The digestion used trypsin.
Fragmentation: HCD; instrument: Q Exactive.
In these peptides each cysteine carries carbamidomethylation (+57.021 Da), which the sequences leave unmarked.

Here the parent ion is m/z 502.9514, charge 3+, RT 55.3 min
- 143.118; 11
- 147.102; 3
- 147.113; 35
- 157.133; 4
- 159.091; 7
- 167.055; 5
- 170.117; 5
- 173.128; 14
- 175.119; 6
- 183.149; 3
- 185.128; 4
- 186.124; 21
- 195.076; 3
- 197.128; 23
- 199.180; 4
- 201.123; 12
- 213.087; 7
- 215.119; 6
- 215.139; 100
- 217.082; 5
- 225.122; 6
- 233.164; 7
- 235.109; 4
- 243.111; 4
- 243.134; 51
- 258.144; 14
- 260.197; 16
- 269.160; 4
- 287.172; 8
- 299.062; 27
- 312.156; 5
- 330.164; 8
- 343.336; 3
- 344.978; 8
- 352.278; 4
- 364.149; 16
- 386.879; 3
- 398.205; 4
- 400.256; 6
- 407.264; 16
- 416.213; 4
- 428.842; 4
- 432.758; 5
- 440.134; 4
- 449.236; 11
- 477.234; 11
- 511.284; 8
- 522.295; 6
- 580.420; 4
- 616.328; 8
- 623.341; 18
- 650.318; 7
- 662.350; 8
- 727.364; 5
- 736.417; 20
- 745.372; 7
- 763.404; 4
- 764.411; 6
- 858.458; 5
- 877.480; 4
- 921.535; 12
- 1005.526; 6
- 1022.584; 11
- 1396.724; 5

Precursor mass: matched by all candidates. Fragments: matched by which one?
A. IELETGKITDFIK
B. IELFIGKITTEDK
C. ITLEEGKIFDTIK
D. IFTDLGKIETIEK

Option: A; peptide: IELETGKITDFIK. Totals of matched b and y ions: 10 for A, 2 for B, 7 for C and 2 for D.

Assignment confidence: high, 99%
Ion assignments: y1 at 147.113, GK internal at 186.124, a2 at 215.139, TD internal at 217.082, b2-H2O at 225.122, b2 at 243.134, y2 at 260.197, TGK-H2O internal at 269.160, TGK internal at 287.172, ITD-H2O internal at 312.156, ITD internal at 330.164, TDF internal at 364.149, TGKI internal at 400.256, y3 at 407.264, ETGK internal at 416.213, y7^2 at 432.758, ITDF internal at 477.234, y4 at 522.295, y5 at 623.341, y6 at 736.417, y8 at 921.535, y9 at 1022.584